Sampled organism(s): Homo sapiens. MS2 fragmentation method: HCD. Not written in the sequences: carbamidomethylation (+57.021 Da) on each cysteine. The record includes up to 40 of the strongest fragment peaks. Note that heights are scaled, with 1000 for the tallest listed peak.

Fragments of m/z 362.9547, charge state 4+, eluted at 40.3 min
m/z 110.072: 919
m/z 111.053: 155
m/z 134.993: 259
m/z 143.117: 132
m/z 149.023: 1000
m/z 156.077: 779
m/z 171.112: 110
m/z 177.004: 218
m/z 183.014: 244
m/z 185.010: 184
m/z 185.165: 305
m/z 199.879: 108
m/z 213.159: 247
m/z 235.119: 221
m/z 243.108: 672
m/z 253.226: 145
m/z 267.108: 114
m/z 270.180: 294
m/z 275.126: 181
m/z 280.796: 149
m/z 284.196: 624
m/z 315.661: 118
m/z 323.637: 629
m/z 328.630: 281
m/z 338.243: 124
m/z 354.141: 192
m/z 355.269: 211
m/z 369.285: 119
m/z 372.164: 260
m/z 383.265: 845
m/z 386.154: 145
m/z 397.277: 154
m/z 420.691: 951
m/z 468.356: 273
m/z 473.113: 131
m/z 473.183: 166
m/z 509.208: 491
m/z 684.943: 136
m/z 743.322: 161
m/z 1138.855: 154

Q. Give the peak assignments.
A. 110.072 (imm(H)) | 143.117 (internal LG-CO) | 156.077 (y1+) | 171.112 (internal LG) | 185.165 (a2+) | 213.159 (b2+) | 235.119 (internal PH) | 243.108 (y2+) | 267.108 (internal HE) | 275.126 (internal HH) | 280.796 (y7+++) | 284.196 (internal LLG) | 323.637 (y5++) | 354.141 (y3-H2O+) | 355.269 (a4+) | 372.164 (y6++) | 383.265 (b4+) | 420.691 (y7++) | 509.208 (y4+) | 743.322 (y6+)

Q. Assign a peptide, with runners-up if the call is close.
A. VLLGILPPHHESH [99%]

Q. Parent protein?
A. TBC1 domain family member 7 (TBC1D7, Q9P0N9), residues 62 to 74.

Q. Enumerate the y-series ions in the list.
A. y1, y2, y4, y5, y6 and y7.

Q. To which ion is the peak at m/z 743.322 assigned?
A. m/z 743.322 represents y6+, namely the last 6 residues (PHHESH), charge 1+.

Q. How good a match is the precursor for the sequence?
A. The error is -2.7 ppm, given a calculated m/z of 362.9557.